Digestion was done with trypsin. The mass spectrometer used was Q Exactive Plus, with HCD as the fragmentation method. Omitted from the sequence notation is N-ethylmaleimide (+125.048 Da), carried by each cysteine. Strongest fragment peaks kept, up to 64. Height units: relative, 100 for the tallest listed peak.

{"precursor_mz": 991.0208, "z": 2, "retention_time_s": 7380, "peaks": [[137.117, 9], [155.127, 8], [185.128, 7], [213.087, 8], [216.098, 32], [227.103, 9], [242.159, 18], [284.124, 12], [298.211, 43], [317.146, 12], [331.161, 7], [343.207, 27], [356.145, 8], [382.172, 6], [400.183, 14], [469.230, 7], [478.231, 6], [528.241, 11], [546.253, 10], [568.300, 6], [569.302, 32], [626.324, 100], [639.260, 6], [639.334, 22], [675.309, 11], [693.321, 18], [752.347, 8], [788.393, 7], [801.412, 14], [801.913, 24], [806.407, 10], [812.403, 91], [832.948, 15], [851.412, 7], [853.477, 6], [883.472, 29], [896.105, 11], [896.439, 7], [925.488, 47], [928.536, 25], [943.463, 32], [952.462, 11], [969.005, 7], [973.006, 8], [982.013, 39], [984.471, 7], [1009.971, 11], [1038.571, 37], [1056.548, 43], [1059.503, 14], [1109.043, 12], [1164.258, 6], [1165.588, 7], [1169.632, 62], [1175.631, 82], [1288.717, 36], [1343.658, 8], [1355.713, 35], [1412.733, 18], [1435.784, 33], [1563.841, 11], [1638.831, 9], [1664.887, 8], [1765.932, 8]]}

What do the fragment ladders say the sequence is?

The neutral mass is 1980.027 Da for the 2+ precursor at m/z 991.0208.

For the y series, read from the C-terminus and start from water plus a proton (19.018):
y1 155.127: +136.109 = K(+8.01)
y2 242.159: +87.032 = S
y3 343.207: +101.048 = T
y5 569.302: +226.095 = possibly E + P (order not shown)
y6 626.324: +57.022 = G
y7 812.403: +186.079 = W
y8 925.488: +113.085 = L/I
y9 1038.571: +113.083 = L/I
y10 1175.631: +137.060 = H
y11 1288.717: +113.086 = L/I
y12 1435.784: +147.067 = F
y13 1563.841: +128.057 = Q
y14 1664.887: +101.046 = T
y15 1765.932: +101.045 = T
The gap from the last y ion to the whole peptide (MH+) is 215.10, which corresponds to possibly N + T, or Q + S (order not shown)

b ions in order from the N-terminus, measured from a proton (1.007):
b2 216.098: +215.091 = possibly N + T, or Q + S (order not shown)
b3 317.146: +101.048 = T
b5 546.253: +229.107 = possibly Q + T (order not shown)
b6 693.321: +147.068 = F
b7 806.407: +113.086 = L/I
b8 943.463: +137.056 = H
b9 1056.548: +113.085 = L/I
b10 1169.632: +113.084 = L/I
b11 1355.713: +186.081 = W
b12 1412.733: +57.020 = G
b14 1638.831: +226.098 = possibly E + P (order not shown)
Taking water and the last b ion from MH+ leaves 324.19 = a gap, not read here

Combined: [215.091 Da]TTQFLHLLWG[226.098 Da]TSK[Label:13C(6)15N(2)]. These steps give only the mass of each gap. L is written for L/I.

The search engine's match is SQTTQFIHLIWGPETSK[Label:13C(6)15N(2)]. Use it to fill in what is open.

215.091 Da is SQ, whose residues add up to 215.091.
226.098 Da is PE, whose residues add up to 226.095.
The whole peptide comes to 1980.020 Da, against 1980.027 measured.

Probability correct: 99%
Identified fragments:
626.324  y6
812.403  y7
1175.631  y10
1169.632  b10
925.488  y8
1056.548  b9
982.013  precursor-18(2+)
1038.571  y9
1288.717  y11
1355.713  b11
1435.784  y12
943.463  b8
569.302  y5
216.098  b2
883.472  y15(2+)
343.207  y3
693.321  b6
242.159  y2
1412.733  b12
832.948  y14(2+)
400.183  b4-18
284.124  internal GPE
317.146  b3
675.309  b6-18
528.241  b5-18
1563.841  y13
806.407  b7
546.253  b5
227.103  internal PE
1638.831  b14
137.117  y1-18
1765.932  y15
155.127  y1
1664.887  y14
331.161  internal QTT
788.393  b7-18
478.231  internal TTQF